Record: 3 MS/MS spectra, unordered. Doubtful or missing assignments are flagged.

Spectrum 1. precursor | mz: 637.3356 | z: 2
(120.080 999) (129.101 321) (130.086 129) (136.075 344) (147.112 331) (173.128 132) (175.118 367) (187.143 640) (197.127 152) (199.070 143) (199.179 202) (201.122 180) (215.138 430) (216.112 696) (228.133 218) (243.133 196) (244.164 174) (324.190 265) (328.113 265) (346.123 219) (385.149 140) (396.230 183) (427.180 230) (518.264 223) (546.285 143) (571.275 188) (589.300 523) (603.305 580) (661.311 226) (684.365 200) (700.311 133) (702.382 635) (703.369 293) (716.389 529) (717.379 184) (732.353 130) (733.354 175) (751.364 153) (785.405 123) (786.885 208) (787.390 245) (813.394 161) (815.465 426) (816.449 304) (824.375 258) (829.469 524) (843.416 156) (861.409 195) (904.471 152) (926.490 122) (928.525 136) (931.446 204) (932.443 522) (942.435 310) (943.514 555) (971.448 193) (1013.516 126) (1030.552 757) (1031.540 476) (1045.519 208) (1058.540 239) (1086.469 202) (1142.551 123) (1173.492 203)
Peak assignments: y1 175.12, y5 518.26, y6 589.30, y7 702.38, y8 815.47, y9 943.51, y10 1030.55, y7-H2O 684.37, y9-NH3 926.49, y10-NH3 1013.52, a1 216.11
Suggested sequence: (+57.02)-WSQLLANSAAR
Assignment confidence: likely
Measured neutral mass: 1272.657 Da
Probable second peptide in the scan: ESEVLIGNLGDK (2+, m/z 637.34): y1 147.11, b3 346.12, y5 546.29, y6 603.31, y7 716.39, y8 829.47

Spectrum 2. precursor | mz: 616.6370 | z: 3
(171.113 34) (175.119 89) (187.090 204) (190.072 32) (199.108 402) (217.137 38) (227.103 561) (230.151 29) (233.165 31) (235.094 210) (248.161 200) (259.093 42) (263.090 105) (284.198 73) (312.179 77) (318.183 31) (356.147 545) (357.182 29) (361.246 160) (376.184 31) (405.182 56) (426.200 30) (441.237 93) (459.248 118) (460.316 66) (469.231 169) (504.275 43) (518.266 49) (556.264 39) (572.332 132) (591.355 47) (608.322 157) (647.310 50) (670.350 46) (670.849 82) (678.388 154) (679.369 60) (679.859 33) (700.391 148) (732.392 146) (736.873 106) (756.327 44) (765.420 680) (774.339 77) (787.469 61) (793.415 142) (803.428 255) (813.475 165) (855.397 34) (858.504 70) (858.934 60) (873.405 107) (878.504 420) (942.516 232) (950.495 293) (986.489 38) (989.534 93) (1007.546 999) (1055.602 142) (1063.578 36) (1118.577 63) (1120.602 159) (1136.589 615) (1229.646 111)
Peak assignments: y1 175.12, y2 312.18, y3 459.25, y4 572.33, y5 700.39, y6 813.48, y7 942.52, y8 1055.60, y9 1229.65, y11++ 736.87, y12++ 793.42, y13++ 858.93, b2 263.09, y3-H2O 441.24, y10-H2O++ 670.35, y10-NH3++ 670.85, a2 235.09
Suggested sequence: MMLDQC(+71.04)LELQLFHR
Assignment confidence: probable
Mods: propionamide on C6; Measured neutral mass: 1846.889 Da; Order taken from the database: D4-Q5

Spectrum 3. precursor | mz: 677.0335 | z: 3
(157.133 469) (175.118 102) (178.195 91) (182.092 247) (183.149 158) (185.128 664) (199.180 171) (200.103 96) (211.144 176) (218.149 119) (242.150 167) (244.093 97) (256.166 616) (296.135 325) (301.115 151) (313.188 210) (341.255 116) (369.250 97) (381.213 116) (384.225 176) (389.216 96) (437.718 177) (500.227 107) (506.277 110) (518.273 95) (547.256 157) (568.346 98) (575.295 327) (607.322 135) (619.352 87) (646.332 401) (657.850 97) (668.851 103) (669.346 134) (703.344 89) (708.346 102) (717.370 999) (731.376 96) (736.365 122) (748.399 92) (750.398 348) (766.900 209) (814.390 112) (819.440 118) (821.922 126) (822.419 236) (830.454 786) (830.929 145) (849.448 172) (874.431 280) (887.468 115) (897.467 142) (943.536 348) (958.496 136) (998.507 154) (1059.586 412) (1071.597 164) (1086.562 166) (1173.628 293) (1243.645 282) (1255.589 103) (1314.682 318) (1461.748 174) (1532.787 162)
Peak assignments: y2 218.15, y3 381.21, y4 518.27, y5 575.30, y6 646.33, y7 717.37, y8 830.45, y9 943.54, y10 1071.60, y11 1243.65, y12 1314.68, y12++ 657.85, y13 1461.75, y13++ 731.38, y14 1532.79, y14++ 766.90, y15++ 830.93, y16++ 887.47, b2 185.13, b3 256.17, b4 369.25, b6 568.35, b9 958.50, b10 1086.56, y15-H2O++ 821.92, y15-NH3++ 822.42, b17-H2O++ 897.47, a2 157.13, a4 341.26, internal QA 200.10, internal LQ 242.15, internal AD(+57.02) 244.09, internal D(+57.02)Q 301.12, internal ALQ 313.19, internal AALQ 384.23
Suggested sequence: IAALQAFAD(+57.02)QLIAAGHYAK
Assignment confidence: probable
Mods: carbamidomethylation on D9; Measured neutral mass: 2028.079 Da; Order taken from the database: I1-A2, A18-K19

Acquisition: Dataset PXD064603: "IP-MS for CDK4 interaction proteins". Sample: Homo sapiens. Experimental condition: strain: HEK-293T; material: cells; genotype: Flag empty vector; treatment: anti-Flag immunoprecipitation; time: 48 h after transfection; extract: Flag M2-agarose pull-down, SDS-PAGE. Digestion of the proteins employed trypsin. The instrument in this experiment was Orbitrap Fusion Lumos; ions were fragmented by HCD.